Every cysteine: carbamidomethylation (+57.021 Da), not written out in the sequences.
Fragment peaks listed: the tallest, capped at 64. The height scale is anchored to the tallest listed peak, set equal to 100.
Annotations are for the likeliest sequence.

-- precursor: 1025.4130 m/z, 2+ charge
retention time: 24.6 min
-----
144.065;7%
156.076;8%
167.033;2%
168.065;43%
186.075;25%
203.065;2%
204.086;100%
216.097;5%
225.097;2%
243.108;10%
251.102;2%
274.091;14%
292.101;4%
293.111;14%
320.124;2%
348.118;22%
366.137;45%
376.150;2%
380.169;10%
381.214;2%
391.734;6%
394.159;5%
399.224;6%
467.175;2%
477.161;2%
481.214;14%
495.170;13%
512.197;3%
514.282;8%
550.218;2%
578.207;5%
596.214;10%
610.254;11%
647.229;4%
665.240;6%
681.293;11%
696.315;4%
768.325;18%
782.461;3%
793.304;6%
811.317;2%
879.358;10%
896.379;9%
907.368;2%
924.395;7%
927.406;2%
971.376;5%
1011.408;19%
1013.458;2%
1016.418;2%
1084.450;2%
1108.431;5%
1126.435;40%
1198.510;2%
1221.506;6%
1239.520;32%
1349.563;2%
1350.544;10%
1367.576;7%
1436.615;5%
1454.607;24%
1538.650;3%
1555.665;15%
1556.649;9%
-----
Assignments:
156.076,y1
203.065,b2
216.097,int SQ
225.097,y2-H2O
243.108,y2
251.102,int SY
293.111,int YE
348.118,b3-H2O
376.150,int YET-H2O
380.169,y3
394.159,int YET
467.175,a4
477.161,b4-H2O
481.214,y4
495.170,b4
578.207,b5-H2O
596.214,b5
610.254,y5
665.240,b6-H2O
681.293,y6
768.325,y7
793.304,b7-H2O
879.358,y8-NH3
896.379,y8
907.368,b8-NH3
924.395,b8
1011.408,y9
1108.431,y10-H2O
1126.435,y10
1221.506,y11-H2O
1239.520,y11
1349.563,y12-H2O
1350.544,y12-NH3
1367.576,y12
1454.607,y13
1555.665,y14
Likeliest peptide: DSYETSQLDDQSAETHSH, confident
Chemical formula: C82H120N24O38; Matched intensity: 54%; Bonds covered: 15 of 17; Protein's organism: Homo sapiens; Measured neutral mass: 2048.811 Da

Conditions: Organism of origin: Homo sapiens. Sample details: material: breast milk. Fragmented using HCD.